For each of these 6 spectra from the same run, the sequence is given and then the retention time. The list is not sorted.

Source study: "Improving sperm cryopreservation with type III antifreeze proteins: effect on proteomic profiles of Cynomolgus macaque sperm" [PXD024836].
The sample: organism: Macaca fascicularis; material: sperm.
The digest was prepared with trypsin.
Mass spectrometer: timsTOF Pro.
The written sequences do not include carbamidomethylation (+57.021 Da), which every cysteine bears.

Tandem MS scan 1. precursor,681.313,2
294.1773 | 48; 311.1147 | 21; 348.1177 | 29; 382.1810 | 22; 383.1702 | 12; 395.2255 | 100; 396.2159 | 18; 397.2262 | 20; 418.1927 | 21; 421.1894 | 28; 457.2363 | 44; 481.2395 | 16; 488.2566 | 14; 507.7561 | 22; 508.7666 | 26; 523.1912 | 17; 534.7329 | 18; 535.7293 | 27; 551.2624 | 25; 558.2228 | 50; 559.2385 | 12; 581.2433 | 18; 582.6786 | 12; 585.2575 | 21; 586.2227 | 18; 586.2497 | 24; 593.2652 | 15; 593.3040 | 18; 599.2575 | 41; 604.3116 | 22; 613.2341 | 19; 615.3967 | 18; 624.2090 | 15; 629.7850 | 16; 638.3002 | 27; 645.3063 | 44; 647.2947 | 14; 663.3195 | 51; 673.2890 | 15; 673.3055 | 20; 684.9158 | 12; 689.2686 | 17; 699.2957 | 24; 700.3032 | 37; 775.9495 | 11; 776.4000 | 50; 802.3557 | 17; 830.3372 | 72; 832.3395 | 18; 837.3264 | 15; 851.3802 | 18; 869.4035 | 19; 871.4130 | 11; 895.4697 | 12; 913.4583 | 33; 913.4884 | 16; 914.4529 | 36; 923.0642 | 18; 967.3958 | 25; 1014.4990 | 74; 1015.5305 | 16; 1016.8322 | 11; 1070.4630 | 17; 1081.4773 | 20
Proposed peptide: SMETHIMHTFK (0.99)
Labelled peaks: 395.2255 [y(3)], 1014.4990 [y(8)], 830.3372 [b(7)], 663.3195 [y(5)], 776.4000 [y(6)], 558.2228 [a(5)], 294.1773 [y(2)], 645.3063 [y(5)-H2O], 457.2363 [y(7)(2+)], 599.2575 [b(10)-H2O(2+)], 913.4583 [y(7)], 348.1177 [b(3)], 967.3958 [b(8)], 699.2957 [b(6)], 507.7561 [y(8)(2+)], 534.7329 [b(9)(2+)], 586.2227 [b(5)]
Eluted at 13.7 min

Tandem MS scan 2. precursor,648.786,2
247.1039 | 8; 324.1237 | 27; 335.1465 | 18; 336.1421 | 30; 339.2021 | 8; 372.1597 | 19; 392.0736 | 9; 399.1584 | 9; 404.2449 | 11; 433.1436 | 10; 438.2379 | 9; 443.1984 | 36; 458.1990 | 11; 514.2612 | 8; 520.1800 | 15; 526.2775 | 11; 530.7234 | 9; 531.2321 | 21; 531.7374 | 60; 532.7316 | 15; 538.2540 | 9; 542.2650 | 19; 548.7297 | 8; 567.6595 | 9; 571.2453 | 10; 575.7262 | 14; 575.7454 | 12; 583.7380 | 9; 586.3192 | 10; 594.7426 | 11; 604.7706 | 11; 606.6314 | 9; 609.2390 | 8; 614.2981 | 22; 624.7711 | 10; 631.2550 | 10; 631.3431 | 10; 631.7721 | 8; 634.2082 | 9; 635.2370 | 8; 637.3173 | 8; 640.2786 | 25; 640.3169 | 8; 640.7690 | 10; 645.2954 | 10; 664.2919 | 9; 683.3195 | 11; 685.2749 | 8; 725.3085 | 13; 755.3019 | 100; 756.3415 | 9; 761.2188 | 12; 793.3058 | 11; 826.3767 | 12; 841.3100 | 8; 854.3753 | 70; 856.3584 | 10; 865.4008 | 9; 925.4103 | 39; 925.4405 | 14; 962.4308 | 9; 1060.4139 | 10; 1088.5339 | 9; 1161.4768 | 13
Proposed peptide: FSHAVAFSDCR (0.99)
Labelled peaks: 755.3019 [y(6)], 854.3753 [y(7)], 531.7374 [y(9)(2+)], 925.4103 [y(8)], 443.1984 [b(4)], 640.2786 [precursor-NH3(2+)], 542.2650 [b(5)], 372.1597 [b(3)], 335.1465 [y(2)], 520.1800 [y(4)-NH3], 433.1436 [y(3)-NH3], 962.4308 [b(9)]
Eluted at 11.6 min

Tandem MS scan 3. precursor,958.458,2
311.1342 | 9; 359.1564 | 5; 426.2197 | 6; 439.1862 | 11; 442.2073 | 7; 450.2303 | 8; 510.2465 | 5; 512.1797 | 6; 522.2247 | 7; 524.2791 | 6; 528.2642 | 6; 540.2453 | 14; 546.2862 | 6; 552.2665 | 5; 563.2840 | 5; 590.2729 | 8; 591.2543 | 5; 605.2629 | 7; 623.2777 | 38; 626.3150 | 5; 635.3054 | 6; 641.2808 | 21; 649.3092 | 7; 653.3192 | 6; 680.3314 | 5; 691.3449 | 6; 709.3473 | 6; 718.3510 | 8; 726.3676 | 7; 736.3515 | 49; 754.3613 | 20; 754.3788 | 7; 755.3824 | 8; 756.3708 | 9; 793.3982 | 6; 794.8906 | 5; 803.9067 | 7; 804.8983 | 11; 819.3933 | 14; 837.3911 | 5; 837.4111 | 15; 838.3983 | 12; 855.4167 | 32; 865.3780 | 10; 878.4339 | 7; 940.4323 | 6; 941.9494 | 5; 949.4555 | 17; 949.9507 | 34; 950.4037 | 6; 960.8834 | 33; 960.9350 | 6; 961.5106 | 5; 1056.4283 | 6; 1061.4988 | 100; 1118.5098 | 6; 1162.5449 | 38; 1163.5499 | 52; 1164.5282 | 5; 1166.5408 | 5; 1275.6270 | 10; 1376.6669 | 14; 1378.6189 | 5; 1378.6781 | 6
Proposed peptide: YFQTTLTPVESEANTSK (0.99)
Labelled peaks: 1061.4988 [y(10)], 1163.5499 [b(10)-NH3], 736.3515 [y(7)], 1162.5449 [y(11)], 623.2777 [b(5)-H2O], 949.9507 [precursor-NH3(2+)], 855.4167 [b(7)], 641.2808 [b(5)], 949.4555 [precursor-H2O(2+)], 837.4111 [b(7)-H2O], 1376.6669 [y(13)], 540.2453 [b(4)], 838.3983 [b(7)-NH3], 439.1862 [b(3)], 1275.6270 [y(12)], 865.3780 [y(8)], 311.1342 [b(2)], 754.3788 [b(6)], 522.2247 [b(4)-H2O], 649.3092 [y(6)], 680.3314 [y(13)-NH3(2+)], 794.8906 [y(15)-NH3(2+)], 1378.6189 [b(12)-H2O]
Eluted at 33.9 min

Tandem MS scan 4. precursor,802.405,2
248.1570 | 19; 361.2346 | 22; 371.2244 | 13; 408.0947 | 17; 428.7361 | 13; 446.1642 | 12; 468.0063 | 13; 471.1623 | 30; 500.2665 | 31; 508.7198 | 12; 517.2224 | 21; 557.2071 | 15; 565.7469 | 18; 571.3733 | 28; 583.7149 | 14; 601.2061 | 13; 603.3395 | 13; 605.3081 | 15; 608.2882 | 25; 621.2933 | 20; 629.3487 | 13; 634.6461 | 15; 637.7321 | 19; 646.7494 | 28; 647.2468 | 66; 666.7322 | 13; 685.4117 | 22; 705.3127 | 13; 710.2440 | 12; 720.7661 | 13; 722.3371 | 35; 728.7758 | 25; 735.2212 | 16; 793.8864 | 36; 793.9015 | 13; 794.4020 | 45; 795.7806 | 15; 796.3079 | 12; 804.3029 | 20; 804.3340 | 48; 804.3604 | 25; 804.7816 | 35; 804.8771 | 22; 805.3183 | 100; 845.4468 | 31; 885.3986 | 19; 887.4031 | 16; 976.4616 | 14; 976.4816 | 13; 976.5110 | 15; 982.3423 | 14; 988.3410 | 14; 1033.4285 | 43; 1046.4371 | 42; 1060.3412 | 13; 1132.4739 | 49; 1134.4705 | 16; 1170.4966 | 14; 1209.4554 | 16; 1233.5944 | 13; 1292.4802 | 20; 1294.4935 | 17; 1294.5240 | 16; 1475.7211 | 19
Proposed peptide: KELEQMCNPIITK (0.99)
Labelled peaks: 1033.4285 [b(8)], 500.2665 [b(4)], 845.4468 [y(7)], 571.3733 [y(5)], 608.2882 [y(10)-H2O(2+)], 361.2346 [y(3)], 685.4117 [y(6)], 517.2224 [b(8)(2+)], 248.1570 [y(2)], 1475.7211 [y(12)], 565.7469 [b(9)(2+)], 1233.5944 [y(10)], 371.2244 [b(3)], 793.9015 [precursor-NH3(2+)], 976.4816 [y(8)]
Eluted at 22.3 min

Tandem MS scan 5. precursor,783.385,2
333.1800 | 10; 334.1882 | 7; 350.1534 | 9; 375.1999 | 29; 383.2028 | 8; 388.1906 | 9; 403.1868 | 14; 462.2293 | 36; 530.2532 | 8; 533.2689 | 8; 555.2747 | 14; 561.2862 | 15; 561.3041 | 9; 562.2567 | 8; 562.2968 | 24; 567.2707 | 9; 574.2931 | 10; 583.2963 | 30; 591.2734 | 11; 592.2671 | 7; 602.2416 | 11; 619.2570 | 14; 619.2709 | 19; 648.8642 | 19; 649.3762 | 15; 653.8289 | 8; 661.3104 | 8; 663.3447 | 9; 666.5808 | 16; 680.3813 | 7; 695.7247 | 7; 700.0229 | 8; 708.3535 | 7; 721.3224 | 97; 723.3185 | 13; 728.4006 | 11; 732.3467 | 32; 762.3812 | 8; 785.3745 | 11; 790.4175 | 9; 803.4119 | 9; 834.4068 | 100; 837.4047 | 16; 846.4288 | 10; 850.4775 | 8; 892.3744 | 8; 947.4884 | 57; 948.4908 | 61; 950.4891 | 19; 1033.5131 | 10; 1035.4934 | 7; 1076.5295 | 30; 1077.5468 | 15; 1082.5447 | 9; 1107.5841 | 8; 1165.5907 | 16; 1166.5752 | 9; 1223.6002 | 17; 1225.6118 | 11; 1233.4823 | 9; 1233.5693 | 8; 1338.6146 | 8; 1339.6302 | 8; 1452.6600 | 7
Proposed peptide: LNDFELLCLDGTR (0.90)
Labelled peaks: 834.4068 [y(7)], 721.3224 [y(6)], 948.4908 [y(8)+i], 947.4884 [y(8)], 732.3467 [b(6)], 1076.5295 [y(9)], 619.2709 [b(5)], 1223.6002 [y(10)], 591.2734 [a(5)], 602.2416 [b(5)-NH3], 333.1800 [y(3)], 561.3041 [y(5)], 530.2532 [y(9)-NH3(2+)], 1233.5693 [b(10)], 661.3104 [y(11)-NH3(2+)], 1338.6146 [y(11)], 1452.6600 [y(12)]
Eluted at 59.7 min

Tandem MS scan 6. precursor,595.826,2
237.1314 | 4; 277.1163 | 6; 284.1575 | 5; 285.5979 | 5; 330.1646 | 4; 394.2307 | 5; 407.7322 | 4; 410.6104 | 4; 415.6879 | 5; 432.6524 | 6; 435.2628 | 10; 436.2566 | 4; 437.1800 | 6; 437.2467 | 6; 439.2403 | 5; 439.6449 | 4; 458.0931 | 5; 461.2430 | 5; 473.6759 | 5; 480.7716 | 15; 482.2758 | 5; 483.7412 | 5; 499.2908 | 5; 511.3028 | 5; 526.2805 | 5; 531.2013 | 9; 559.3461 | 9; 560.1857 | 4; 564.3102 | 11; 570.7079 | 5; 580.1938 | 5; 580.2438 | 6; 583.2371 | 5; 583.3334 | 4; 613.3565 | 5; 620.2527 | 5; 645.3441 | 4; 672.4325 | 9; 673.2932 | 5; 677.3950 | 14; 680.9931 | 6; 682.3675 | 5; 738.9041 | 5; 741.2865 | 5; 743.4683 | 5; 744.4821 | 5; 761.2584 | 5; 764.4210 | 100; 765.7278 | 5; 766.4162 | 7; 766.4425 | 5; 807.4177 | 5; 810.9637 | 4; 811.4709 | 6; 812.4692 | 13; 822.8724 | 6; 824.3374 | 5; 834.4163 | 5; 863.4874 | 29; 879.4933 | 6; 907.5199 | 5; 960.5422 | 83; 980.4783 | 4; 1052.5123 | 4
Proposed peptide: MVPVSIEFIR (0.99)
Labelled peaks: 764.4210 [y(6)], 960.5422 [y(8)], 863.4874 [y(7)], 480.7716 [y(8)(2+)], 677.3950 [y(5)], 564.3102 [y(4)], 435.2628 [y(3)], 277.1163 [internal EF], 526.2805 [internal PVSIE], 284.1575 [internal PVS], 330.1646 [internal SIE]
Eluted at 55.0 min